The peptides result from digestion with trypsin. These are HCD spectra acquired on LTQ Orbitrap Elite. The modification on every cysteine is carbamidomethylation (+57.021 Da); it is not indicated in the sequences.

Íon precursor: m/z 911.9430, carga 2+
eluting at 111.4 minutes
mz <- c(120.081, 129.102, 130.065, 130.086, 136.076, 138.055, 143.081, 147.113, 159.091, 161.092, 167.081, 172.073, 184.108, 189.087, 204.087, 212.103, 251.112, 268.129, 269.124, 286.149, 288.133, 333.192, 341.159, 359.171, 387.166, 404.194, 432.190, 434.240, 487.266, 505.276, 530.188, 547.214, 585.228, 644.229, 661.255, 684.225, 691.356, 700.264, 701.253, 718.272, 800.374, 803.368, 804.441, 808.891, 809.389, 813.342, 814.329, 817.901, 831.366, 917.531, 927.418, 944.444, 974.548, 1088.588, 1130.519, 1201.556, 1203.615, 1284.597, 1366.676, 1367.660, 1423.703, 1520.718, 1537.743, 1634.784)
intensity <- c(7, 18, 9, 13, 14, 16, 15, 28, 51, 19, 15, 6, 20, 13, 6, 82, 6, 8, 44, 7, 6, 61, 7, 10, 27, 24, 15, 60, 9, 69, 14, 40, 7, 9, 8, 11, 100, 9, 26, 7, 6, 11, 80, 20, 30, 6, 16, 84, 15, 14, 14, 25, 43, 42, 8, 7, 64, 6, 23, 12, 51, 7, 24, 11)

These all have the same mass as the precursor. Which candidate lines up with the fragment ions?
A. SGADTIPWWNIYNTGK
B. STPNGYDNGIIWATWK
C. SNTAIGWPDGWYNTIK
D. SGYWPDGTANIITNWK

STPNGYDNGIIWATWK, option B. In terms of matched b and y ions, the counts are 1 for A, 16 for B, 1 for C and 2 for D.

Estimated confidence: 0.99
Marked peaks: 129.102 y_1-H2O | 130.086 y_1-NH3 | 136.076 immonium Y | 147.113 y_1 | 159.091 immonium W | 161.092 a_2 | 172.073 int. NG | 184.108 int. PN-CO | 189.087 b_2 | 212.103 int. PN | 268.129 b_3-H2O | 269.124 int. PNG | 288.133 int. TW | 333.192 y_2 | 341.159 int. WAT-H2O | 359.171 int. WAT | 432.190 int. PNGY | 434.240 y_3 | 487.266 y_4-H2O | 505.276 y_4 | 547.214 int. PNGYD | 661.255 int. PNGYDN | 691.356 y_5 | 718.272 b_7-NH3 | 804.441 y_6 | 808.891 y_14-H2O++ | 809.389 y_14-NH3++ | 817.901 y_14++ | 917.531 y_7 | 974.548 y_8 | 1088.588 y_9 | 1203.615 y_10 | 1366.676 y_11 | 1423.703 y_12 | 1520.718 y_13-NH3 | 1537.743 y_13 | 1634.784 y_14